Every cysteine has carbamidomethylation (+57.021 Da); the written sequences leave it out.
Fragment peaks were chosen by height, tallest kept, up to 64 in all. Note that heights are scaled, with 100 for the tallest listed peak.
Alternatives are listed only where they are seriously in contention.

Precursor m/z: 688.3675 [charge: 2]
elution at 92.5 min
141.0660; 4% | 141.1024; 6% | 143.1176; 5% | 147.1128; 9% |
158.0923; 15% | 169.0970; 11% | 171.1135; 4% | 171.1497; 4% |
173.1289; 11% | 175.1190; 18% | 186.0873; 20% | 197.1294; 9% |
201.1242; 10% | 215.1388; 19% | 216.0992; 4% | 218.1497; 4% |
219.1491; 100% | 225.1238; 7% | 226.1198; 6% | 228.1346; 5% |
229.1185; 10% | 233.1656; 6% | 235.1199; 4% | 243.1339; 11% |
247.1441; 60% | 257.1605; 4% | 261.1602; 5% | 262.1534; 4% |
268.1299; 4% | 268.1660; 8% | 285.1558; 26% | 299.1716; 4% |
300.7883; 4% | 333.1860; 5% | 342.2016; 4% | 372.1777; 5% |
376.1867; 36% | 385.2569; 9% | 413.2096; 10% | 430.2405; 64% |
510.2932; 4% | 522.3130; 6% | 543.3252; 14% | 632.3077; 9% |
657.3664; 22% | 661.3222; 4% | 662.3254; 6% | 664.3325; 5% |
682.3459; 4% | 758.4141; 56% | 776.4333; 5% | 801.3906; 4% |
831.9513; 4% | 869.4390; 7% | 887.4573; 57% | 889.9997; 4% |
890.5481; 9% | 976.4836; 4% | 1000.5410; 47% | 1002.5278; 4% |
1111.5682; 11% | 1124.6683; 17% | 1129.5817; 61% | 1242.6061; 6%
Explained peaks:
mz,ion
141.1024,int(PA-CO)
158.0923,y1-NH3
169.0970,int(PA)
175.1190,y1
201.1242,int(VE-CO)
215.1388,int(EL-CO)
216.0992,int(TN)
219.1491,a2
225.1238,int(EL-H2O)
228.1346,int(NL)
229.1185,int(VE)
243.1339,int(EL)
247.1441,b2
262.1534,y2
333.1860,y3
342.2016,int(VEL)
372.1777,int(ELE)
376.1867,b3
413.2096,y4-NH3
430.2405,y4
543.3252,y5
657.3664,y6
758.4141,y7
869.4390,y8-H2O
887.4573,y8
1000.5410,y9
1111.5682,y10-H2O
1129.5817,y10
Best hit: FVELETNLPASR
Chance of being right: 0.99
Modifications: none
Formula: C61H98N16O20
Matched intensity: 74%
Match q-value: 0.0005
Measured neutral mass: 1374.720 Da
Termini: one end was not made by the enzyme

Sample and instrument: Sample organism: Rattus norvegicus. Protein digestion was performed with trypsin. The mass spectrometer used was Q Exactive, with HCD as the fragmentation method.